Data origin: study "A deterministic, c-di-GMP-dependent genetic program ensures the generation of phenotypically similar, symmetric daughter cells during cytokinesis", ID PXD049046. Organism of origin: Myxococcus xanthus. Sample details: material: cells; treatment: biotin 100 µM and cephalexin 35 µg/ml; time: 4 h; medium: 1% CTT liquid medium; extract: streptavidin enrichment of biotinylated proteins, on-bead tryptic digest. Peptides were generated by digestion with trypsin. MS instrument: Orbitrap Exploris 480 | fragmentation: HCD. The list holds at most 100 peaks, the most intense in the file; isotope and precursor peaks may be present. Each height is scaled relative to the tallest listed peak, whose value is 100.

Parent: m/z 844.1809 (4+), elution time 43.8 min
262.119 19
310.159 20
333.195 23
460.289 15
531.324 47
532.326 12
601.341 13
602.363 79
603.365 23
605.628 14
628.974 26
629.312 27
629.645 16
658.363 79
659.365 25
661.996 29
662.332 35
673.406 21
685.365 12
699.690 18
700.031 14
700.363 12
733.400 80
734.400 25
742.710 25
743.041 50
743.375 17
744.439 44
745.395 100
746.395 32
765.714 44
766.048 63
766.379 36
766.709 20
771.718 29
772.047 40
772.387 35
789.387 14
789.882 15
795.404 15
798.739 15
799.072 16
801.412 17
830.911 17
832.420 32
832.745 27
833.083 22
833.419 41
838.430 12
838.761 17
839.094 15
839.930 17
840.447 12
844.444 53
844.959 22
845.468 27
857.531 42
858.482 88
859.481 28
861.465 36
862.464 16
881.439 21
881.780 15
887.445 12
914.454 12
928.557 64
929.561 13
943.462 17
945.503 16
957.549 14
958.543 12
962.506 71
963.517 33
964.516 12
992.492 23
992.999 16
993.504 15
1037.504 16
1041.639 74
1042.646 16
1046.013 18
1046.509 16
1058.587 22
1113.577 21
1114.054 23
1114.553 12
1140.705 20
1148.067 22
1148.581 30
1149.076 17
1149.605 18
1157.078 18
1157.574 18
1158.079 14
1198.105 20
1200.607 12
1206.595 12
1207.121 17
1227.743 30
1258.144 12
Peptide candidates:
1. VFSRVEDGKEESVDVHAVLESVTQMAASVVR [very strong]
Monoisotopic mass: 3372.6984 Da; Bond coverage: 14 of 30; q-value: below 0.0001; Measured neutral mass: 3372.694 Da; Residues the ladder does not order: V1-D7, G8-E10, E11-D14, V15-A17, S28-R31
Ions assigned:
460.29 y4+
531.32 y5+
532.33 y5+ iso1
602.36 y6+
603.37 y6+ iso1
628.97 b17+++
629.31 b17+++ iso1
629.65 b17+++ iso2
662.00 b18+++
662.33 b18+++ iso1
699.69 b19+++
733.40 y7+
734.40 y7+ iso1
742.71 b20+++
743.04 y21+++
743.38 y21+++ iso1
745.40 y14++
771.72 b21+++
772.05 b21+++ iso1
772.39 b21+++ iso2
789.39 b14++
789.88 b14++ iso1
833.42 b7+
838.43 b23+++
838.76 b23+++ iso1
839.09 b23+++ iso2
839.93 parent-NH3++++
840.45 y16-H2O++
861.47 y8+
862.46 y8+ iso1
945.50 y9-NH3+
962.51 y9+
963.52 y9+ iso1
964.52 y9+ iso2
992.49 b18++
993.00 b18++ iso1
993.50 b18++ iso2
1113.58 b20++
1114.05 y21++
1114.55 y21++ iso1
1148.07 b21-H2O++
1157.08 b21++
1157.57 b21++ iso1
1158.08 b21++ iso2
1198.11 b22-NH3++
1206.60 b22++